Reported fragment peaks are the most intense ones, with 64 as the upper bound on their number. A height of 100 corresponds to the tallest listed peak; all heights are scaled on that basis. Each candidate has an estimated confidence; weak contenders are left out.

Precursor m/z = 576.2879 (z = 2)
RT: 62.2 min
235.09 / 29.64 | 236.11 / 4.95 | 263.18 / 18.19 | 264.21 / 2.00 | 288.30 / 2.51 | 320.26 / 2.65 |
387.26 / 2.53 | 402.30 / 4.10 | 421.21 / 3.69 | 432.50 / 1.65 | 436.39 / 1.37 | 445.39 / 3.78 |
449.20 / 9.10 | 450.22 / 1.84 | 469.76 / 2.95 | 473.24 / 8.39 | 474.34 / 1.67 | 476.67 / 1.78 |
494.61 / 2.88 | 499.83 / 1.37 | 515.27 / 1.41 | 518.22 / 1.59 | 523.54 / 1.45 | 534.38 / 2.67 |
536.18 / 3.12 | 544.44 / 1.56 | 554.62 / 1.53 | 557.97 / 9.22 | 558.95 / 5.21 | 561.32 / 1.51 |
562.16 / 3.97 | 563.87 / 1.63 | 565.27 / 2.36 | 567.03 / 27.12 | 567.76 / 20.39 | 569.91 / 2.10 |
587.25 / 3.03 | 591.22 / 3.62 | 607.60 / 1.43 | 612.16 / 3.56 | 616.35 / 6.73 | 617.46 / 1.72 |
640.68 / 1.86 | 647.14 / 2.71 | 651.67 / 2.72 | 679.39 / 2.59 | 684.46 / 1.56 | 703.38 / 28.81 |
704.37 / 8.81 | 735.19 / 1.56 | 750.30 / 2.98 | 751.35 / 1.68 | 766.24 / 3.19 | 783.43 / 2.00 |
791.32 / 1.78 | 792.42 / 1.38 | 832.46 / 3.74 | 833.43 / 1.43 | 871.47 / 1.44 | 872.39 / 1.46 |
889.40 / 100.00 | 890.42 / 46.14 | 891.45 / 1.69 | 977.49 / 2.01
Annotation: 235.09 a2, 263.18 b2, 288.30 y2, 320.26 b3, 402.30 y3, 421.21 a4, 445.39 y8^2+, 449.20 b4, 450.22 b4 13C, 473.24 y4, 474.34 y4 13C, 536.18 b5, 567.03 parent-H2O^2+, 616.35 y5, 617.46 y5 13C, 679.39 b6, 703.38 y6, 704.37 y6 13C, 750.30 b7, 751.35 b7 13C, 832.46 y7, 833.43 y7 13C, 889.40 y8, 890.42 y8 13C, 977.49 b9
Assignment: YVGESE[Methyl]ANIR
Match confidence: 0.90
Modified residues: methylation on E6
Theoretical neutral mass: 1150.5619 Da
Explained intensity: 74%
Backbone bonds with an ion: 8 of 9
Precursor neutral mass: 1150.561 Da
Stretches of unproven order: Y1-V2

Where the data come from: The biological source of the sample is Mus musculus. Proteins were digested with trypsin. The peptide ions were fragmented by CID; the mass spectrometer was LTQ Orbitrap Velos. MS2 resolution: low (0.5 m/z tolerance).